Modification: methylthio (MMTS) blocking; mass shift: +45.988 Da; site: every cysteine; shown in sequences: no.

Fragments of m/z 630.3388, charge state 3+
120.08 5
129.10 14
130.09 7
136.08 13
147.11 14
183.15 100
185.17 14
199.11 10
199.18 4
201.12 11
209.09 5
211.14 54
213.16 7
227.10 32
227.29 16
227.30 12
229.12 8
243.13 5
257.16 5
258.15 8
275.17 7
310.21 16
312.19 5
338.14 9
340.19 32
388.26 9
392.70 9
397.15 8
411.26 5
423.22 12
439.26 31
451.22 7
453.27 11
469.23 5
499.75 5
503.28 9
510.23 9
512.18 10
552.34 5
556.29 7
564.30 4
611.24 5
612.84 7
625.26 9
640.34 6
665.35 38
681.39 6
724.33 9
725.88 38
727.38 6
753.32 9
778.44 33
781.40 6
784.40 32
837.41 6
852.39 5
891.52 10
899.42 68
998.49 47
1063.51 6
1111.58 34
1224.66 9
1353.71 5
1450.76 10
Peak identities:
| m/z | ion |
|---|---|
| 147.11 | y1 +K |
| 275.17 | y2 +Q |
| 388.26 | y3 +I |
| 503.28 | y4 +D |
| 640.34 | y5 +H |
| 727.38 | y6 +S |
| 784.40 | y7 +G |
| 392.70 | y7 2+ |
| 899.42 | y8 +D |
| 998.49 | y9 +V |
| 499.75 | y9 2+ |
| 1111.58 | y10 +L |
| 556.29 | y10 2+ |
| 1224.66 | y11 +I |
| 612.84 | y11 2+ |
| 1353.71 | y12 +E |
| 1450.76 | y13 +P |
| 725.88 | y13 2+ |
| 211.14 | b2 +PI |
| 310.21 | b3 +V |
| 439.26 | b4 +E |
| 665.35 | b6 +PE |
| 778.44 | b7 +I |
| 891.52 | b8 +L |
| 129.10 | y1-H2O |
| 130.09 | y1-NH3 |
| 257.16 | y2-H2O |
| 258.15 | y2-NH3 |
| 781.40 | y14-H2O 2+ |
| 183.15 | a2 |
| 411.26 | a4 |
| 185.17 | IV-CO internal |
| 199.11 | EP-CO internal |
| 201.12 | VE-CO internal |
| 209.09 | EP-H2O internal |
| 213.16 | IV internal |
| 227.10 | EP internal |
| 229.12 | VE internal |
| 243.13 | EI internal |
| 340.19 | PEI internal |
| 397.15 | DGSH internal |
| 453.27 | PEIL internal |
| 469.23 | EPEI internal |
| 552.34 | PEILV internal |
Interpretation: PIVEPEILVDGSHDIQK (very high)
Error: +0.2 ppm | Explained intensity: 83% | Cleavages seen: 15 of 16 | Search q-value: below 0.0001 | Observed mass: 1887.995 Da | Specificity: one end was not made by the enzyme | Stretches of unproven order: P1-I2

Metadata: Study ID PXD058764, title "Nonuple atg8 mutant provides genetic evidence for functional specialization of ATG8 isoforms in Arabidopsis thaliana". The sample is from Arabidopsis thaliana. Recorded for this sample: strain: Col-0; material: seedlings, 7-day-old; extract: streptavidin pull-down of biotinylated proteins, on-bead trypsin digest. Proteolysis was carried out with trypsin. Fragmentation was carried out by HCD, with Orbitrap Exploris 480 as the instrument.